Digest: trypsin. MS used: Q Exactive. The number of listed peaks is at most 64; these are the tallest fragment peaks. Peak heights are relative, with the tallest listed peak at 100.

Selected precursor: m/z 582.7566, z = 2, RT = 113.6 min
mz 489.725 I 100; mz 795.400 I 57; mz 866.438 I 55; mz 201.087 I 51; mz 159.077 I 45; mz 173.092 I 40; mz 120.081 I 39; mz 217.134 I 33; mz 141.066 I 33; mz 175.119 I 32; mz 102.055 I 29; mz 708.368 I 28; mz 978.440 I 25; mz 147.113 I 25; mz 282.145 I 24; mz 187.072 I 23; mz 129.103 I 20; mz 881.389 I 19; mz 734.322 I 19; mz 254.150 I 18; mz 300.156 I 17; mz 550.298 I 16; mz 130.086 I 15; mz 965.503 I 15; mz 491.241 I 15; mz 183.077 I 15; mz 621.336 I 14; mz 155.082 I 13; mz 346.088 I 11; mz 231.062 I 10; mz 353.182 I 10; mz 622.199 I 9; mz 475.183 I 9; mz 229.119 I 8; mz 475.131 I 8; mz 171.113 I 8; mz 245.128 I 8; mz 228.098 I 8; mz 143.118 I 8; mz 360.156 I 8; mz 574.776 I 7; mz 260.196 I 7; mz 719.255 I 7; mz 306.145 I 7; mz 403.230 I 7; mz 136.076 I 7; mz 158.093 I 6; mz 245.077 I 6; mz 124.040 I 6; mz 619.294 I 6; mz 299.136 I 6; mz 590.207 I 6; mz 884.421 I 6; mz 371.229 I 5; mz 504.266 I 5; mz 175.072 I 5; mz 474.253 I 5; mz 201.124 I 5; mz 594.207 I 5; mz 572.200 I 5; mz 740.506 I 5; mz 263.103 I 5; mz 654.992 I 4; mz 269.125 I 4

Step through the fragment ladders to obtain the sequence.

The precursor ion (m/z 582.7566, charge 2+) has a neutral mass of 1163.499 Da.

y series, reading in from the C-terminus, initial value water plus a proton (19.018):
y1 147.113: +128.095 = K
y2 260.196: +113.083 = L/I
y4 504.266: +244.070 = maybe D + E, or M(+15.99) + P; order not shown
y5 619.294: +115.028 = D
y6 734.322: +115.028 = D
y7 881.389: +147.067 = F
y8 978.440: +97.051 = P
Mass difference, last y ion to MH+: 186.07 = maybe W, or A + D, or E + G; order not shown

The steps fix [186.07]PFDD[244.070]LK, where a mass stands for residues that they leave open. L is written for L/I.

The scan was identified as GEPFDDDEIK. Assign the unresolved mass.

Gap 186.07 -> GE (186.064)
Gap 244.070 -> DE (244.070)
Peptide mass: 1163.498 Da (calculated).

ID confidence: high, 99%
Assignments: 147.113 = y1 | 260.196 = y2 | 504.266 = y4 | 619.294 = y5 | 734.322 = y6 | 881.389 = y7 | 978.440 = y8 | 489.725 = y8++ | 187.072 = b2 | 129.103 = y1-H2O | 130.086 = y1-NH3 | 371.229 = y3-H2O | 159.077 = a2 | 346.088 = int. DDD | 360.156 = int. PFD | 475.131 = int. DDDE | 475.183 = int. PFDD | 590.207 = int. PFDDD | 719.255 = int. PFDDDE | 102.055 = imm(E) | 120.081 = imm(F)
Probably mixed in: EAVASSAFVER, 2+, precursor 583.30. Ions: 175.119 = y1 | 201.087 = b2 | 300.156 = b3 | 403.230 = y3 | 550.298 = y4 | 621.336 = y5 | 708.368 = y6 | 795.400 = y7 | 866.438 = y8 | 965.503 = y9